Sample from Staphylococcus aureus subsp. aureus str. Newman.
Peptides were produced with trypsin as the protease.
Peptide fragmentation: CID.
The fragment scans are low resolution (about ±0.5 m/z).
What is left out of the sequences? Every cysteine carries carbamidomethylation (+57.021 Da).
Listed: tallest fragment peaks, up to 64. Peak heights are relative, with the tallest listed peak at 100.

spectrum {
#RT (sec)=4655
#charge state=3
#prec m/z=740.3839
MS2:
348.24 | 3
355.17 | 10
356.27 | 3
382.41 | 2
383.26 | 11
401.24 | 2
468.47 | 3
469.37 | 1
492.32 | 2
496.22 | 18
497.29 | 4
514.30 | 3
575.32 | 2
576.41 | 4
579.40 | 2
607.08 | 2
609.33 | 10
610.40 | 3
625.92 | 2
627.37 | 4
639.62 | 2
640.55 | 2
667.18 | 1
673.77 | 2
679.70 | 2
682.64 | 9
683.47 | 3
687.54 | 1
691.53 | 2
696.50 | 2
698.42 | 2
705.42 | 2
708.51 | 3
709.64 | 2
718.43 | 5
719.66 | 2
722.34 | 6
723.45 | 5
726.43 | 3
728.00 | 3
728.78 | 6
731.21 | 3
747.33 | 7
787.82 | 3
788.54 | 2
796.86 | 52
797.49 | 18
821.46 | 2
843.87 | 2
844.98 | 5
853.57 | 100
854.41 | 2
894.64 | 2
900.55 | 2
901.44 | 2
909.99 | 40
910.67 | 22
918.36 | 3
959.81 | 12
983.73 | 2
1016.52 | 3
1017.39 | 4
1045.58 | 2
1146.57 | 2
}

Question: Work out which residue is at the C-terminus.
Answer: K, that is, lysine.

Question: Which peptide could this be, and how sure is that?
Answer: EGDVLLVENTR(+10)YEDLDGK(+8)K(+8)
Confidence: 99%

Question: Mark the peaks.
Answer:
853.57	y14^2
796.86	y13^2
909.99	y15^2
496.22	b5-18
959.81	y16^2
383.26	b4-18
609.33	b6-18
682.64	y11^2
747.33	y12^2
497.29	b5-18+i
576.41	y5
627.37	b6
726.43	b7
348.24	y3
610.40	b6-18+i
514.30	b5
708.51	b7-18
625.92	y10^2
1045.58	y18^2

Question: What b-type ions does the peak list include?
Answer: b5, b6 and b7.

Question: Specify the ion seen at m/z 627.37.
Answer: That's b6 at m/z 627.37, in other words the first 6 residues (EGDVLL), charge 1+.

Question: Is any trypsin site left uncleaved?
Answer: The peptide contains none.